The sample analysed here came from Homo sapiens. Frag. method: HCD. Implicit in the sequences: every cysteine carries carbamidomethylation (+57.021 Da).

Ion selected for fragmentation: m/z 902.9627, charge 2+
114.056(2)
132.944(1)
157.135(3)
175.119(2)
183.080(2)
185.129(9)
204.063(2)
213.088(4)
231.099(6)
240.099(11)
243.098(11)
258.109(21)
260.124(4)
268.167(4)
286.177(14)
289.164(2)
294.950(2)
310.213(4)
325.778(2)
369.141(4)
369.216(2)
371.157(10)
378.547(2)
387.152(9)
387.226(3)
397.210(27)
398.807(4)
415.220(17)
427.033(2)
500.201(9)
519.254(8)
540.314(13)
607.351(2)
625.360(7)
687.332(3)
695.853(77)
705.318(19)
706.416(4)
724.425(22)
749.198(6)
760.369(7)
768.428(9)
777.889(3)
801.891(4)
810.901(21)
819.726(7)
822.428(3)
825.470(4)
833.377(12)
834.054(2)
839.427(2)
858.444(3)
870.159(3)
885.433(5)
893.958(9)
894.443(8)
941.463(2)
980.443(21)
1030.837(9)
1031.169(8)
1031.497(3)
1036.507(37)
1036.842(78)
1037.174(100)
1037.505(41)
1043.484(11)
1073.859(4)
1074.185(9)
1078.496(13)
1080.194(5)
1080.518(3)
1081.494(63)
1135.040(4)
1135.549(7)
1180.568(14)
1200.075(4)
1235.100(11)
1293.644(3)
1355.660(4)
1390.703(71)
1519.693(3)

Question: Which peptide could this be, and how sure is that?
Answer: AITEPLVTFQGETENR
How sure: confident, 99%
Also possible: none found

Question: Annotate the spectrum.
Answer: 157.135 is a2, 175.119 is y1, 185.129 is b2, 213.088 is internal-TE-H2O, 231.099 is internal-TE, 268.167 is b3-H2O, 286.177 is b3, 289.164 is y2, 310.213 is internal-PLV, 387.226 is a4, 397.210 is b4-H2O, 415.220 is b4, 519.254 is y4, 607.351 is b6-H2O, 625.360 is b6, 687.332 is y12-NH3^2+, 695.853 is y12^2+, 705.318 is y6, 706.416 is b7-H2O, 724.425 is b7, 760.369 is y13^2+, 801.891 is y14-H2O^2+, 810.901 is y14^2+, 825.470 is b8, 833.377 is y7, 858.444 is y15-H2O^2+, 893.958 is precursor-H2O^2+, 894.443 is precursor-NH3^2+, 980.443 is y8, 1081.494 is y9, 1180.568 is y10, 1293.644 is y11, 1390.703 is y12